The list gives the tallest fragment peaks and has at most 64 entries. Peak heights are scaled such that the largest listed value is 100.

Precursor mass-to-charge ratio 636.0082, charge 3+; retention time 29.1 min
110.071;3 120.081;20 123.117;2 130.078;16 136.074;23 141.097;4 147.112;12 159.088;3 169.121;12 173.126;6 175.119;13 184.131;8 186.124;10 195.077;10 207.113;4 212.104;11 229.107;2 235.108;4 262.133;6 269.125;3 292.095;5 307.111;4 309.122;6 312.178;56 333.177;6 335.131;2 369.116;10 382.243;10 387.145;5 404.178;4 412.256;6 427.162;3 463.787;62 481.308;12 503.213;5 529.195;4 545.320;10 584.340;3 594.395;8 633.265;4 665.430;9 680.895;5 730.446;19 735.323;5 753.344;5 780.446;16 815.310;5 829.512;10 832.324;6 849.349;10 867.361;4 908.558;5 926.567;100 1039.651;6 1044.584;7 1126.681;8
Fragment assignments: 147.112 is y1 | 333.177 is y3 | 730.446 is y6 | 829.512 is y7 | 926.567 is y8 | 463.787 is y8++ | 1039.651 is y9 | 1126.681 is y10 | 680.895 is y12++ | 212.104 is b2 | 633.265 is b6 | 867.361 is b8 | 908.558 is y8-H2O | 195.077 is b2-NH3 | 309.122 is b3-NH3 | 849.349 is b8-H2O | 207.113 is int SF-CO | 235.108 is int SF | 269.125 is int PNG | 382.243 is int PVK(cam) | 594.395 is int PVK(cam)VL | 665.430 is int PVK(cam)VLA | 120.081 is F immonium | 136.074 is Y immonium
Peptide matches:
1. NPNGYSFSIPVK(cam)VLADK | 0.75
2. other | 0.25
Precursor neutral mass: 1905.003 Da

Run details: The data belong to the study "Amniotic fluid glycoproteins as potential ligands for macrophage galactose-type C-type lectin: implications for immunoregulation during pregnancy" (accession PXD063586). Sample organism: Homo sapiens. Conditions of this sample: material: amniotic fluid. Proteins were subjected to digestion with trypsin. The data come from Orbitrap Exploris 480.